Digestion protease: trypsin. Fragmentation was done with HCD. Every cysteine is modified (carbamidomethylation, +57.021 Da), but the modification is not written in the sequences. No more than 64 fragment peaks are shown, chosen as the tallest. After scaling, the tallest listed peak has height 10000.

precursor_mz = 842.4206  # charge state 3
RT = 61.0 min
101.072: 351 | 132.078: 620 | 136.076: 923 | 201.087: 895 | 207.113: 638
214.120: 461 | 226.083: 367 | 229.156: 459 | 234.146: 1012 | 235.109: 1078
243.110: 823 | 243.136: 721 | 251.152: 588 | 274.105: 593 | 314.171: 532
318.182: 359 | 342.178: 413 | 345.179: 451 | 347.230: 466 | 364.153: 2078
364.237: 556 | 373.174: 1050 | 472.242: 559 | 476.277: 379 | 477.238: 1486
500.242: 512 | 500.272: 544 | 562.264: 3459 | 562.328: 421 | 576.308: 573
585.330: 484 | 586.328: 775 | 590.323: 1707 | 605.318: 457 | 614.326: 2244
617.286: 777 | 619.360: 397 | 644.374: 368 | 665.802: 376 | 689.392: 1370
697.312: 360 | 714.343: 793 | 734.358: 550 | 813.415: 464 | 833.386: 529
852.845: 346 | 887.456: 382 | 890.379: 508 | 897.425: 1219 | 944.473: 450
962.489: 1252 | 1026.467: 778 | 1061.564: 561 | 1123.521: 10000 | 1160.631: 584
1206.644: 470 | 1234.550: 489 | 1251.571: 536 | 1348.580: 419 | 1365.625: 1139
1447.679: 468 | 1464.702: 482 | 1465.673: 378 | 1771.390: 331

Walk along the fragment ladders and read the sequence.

Precursor at m/z 842.4206 and 3+, hence neutral mass 2524.240 Da.

Series: y; read from: C-terminus; start: water plus a proton (19.018):
y2 234.146: +215.128 = a gap, perhaps K + S
y3 347.230: +113.084 = L/I
y4 476.277: +129.047 = E
y5 605.318: +129.041 = E
y6 734.358: +129.040 = E
y7 897.425: +163.067 = Y
y8 1026.467: +129.042 = E
y9 1123.521: +97.054 = P
y10 1251.571: +128.050 = Q
y11 1365.625: +114.054 = N
y12 1464.702: +99.077 = V
From the last y ion to the intact peptide (MH+): 1060.55 = an open gap

b series, N-terminal end first, starting from the mass of a proton (1.007):
b2 235.109: +234.102 = a gap, perhaps A + Y, or F + S, or H + P
b3 364.153: +129.044 = E
b4 477.238: +113.085 = L/I
b5 590.323: +113.085 = L/I
b6 689.392: +99.069 = V
b ion 962.489: +273.097 = a gap, perhaps C(+57.02) + L/I, or S + W
b ion 1061.564: +99.075 = V
b ion 1160.631: +99.067 = V

Putting the steps together: {234.102}ELLV{273.097}VVNQPEYEEEL{215.128}. This is not a full sequence. Each L may be isoleucine.

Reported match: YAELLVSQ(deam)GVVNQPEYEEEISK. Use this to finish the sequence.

- YA: calculated 234.100, observed 234.102
- SQ(deam)G: calculated 273.096, observed 273.097
- SK: calculated 215.127, observed 215.128
Calculated mass 2524.222 Da; observed 2524.240 Da.

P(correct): 0.99
Peak annotations:
ion	m/z
y9	1123.521
y9++	562.264
b3	364.153
b5	590.323
b4	477.238
b6	689.392
b9	962.489
y7	897.425
y11	1365.625
b2	235.109
int VSQ(deam)G	373.174
y2	234.146
imm(Y)	136.076
int AE	201.087
int NQ	243.110
y8	1026.467
y10-H2O++	617.286
int EL	243.136
a2	207.113
int SQ(deam)G	274.105
b11	1160.631
b10	1061.564
y6	734.358
y10	1251.571
int AEL	314.171
y10-NH3	1234.550
y12	1464.702
y12-NH3	1447.679
y3	347.230
int VN	214.120
y5	605.318
b9-H2O	944.473
a5	562.328
int VNQ	342.178
b8-H2O	887.456
y4	476.277
imm(Q)	101.072